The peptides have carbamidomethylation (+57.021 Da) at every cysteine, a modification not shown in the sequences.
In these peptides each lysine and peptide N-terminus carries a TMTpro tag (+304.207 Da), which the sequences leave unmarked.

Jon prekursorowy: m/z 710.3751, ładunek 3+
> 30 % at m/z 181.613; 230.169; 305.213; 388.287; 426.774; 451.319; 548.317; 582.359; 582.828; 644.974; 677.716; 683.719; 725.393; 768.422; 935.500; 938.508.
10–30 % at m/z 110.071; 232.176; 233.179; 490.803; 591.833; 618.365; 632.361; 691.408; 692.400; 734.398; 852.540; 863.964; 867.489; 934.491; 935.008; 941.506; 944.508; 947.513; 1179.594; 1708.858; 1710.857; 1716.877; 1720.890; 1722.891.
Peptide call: KDQDS[Phospho]VGEMK
Match confidence: 0.99
Mods: phosphorylation on S5
Explained intensity: 47%
Bond coverage: 7 of 9
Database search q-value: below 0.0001
Source protein: Ribosome quality control complex subunit NEMF (NEMF, O60524)
Neutral mass: 2128.103 Da
Stretches of unproven order: K1-D2, G7-E8
Annotation:
305.213	tag ion
426.774	b2^2
451.319	y1
490.803	b3^2
548.317	b4^2
582.359	y2
582.828	b5-98^2
632.361	b6-98^2
677.716	precursor-98^3
725.393	b8-98^2
768.422	y4
852.540	b2
867.489	y5
1179.594	y8-98

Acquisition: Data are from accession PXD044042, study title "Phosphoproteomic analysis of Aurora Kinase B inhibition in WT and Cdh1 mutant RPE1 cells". Species sampled: Homo sapiens. Recorded for this sample: strain: RPE1; material: cells; tmt mix: wild type and Cdh1 mutant, barasertib and untreated. Digestion protease: trypsin. Instrument: Orbitrap Eclipse, HCD.